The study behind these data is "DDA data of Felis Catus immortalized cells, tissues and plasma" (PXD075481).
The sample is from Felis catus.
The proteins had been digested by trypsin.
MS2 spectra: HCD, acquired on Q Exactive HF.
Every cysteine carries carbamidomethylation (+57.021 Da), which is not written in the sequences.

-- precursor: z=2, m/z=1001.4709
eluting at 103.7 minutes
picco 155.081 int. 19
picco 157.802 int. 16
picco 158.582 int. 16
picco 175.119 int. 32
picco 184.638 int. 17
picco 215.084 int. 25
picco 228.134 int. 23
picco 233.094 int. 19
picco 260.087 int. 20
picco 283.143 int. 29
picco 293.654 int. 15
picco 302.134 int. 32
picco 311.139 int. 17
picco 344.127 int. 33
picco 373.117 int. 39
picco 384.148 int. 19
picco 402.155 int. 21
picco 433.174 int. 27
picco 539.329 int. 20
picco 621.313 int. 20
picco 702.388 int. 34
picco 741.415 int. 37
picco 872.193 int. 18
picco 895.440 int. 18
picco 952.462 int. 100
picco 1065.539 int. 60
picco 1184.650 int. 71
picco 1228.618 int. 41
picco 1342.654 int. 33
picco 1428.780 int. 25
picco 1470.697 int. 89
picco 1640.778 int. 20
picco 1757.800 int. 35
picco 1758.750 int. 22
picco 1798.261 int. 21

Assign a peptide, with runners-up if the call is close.
MTEAVQNYIGSLNWGYR - 99%

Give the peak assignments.
952.462: y8, 1470.697: y12, 1065.539: y9, 1228.618: y10, 1342.654: y11, 344.127: b3-H2O, 302.134: TEA internal, 175.119: y1, 433.174: b4, 215.084: b2-H2O, 228.134: VQ internal, 233.094: b2, 895.440: y7

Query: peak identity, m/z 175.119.
The annotation at m/z 175.119 is y1, which stands for the last residue (R), charge 1+.

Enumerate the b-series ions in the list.
b2 and b4.

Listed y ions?
y1, y7, y8, y9, y10, y11 and y12.

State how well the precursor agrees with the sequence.
The error is -7.1 ppm relative to the theoretical m/z of 1001.4780.